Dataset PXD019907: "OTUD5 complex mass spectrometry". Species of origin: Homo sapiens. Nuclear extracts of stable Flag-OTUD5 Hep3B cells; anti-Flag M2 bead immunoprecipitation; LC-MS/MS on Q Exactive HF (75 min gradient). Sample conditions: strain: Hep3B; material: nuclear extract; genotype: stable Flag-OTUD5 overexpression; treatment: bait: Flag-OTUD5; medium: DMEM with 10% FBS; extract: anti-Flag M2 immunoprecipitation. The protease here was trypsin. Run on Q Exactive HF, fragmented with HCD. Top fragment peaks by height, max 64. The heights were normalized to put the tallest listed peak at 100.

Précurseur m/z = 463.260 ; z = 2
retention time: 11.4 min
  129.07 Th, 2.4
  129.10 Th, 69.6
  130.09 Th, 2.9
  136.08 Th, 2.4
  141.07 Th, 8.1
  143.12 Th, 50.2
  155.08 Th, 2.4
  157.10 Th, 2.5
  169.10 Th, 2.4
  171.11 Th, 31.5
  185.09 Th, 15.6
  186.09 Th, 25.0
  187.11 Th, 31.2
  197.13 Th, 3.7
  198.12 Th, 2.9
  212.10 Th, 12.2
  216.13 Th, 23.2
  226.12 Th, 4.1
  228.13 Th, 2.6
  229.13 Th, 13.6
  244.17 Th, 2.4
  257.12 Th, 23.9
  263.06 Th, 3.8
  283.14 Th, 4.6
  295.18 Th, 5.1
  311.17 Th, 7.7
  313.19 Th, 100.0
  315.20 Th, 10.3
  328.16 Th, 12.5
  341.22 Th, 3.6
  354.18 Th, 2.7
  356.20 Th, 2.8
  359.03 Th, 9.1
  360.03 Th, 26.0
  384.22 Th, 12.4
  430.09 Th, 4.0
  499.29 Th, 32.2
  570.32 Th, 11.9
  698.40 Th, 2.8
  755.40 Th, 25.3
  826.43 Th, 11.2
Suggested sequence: VAGGAAPSKPA
Reliability: 99%
Mods: none
Elemental formula: C40H68N12O13
Monoisotopic mass: 924.5029 Da
Explained intensity: 61%
Cleavages seen: 7 of 10
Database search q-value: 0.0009
Protein: Nucleolar and coiled-body phosphoprotein 1 (NOLC1, Q14978)
Measured neutral mass: 924.505 Da
Specificity: one end was not made by the enzyme
Residues whose order the peaks leave open: G4-A5, P7-S8, P10-A11
Matched peaks: y2 (187.11), y3 (315.20), y5 (499.29), y6 (570.32), y9 (755.40), y10 (826.43), b2 (171.11), b3 (228.13), b5 (356.20), y2-18 (169.10), y4-18 (384.22), a2 (143.12), int AGG (186.09), int AGGA (257.12), int PSK-18 (295.18), int PSK (313.19)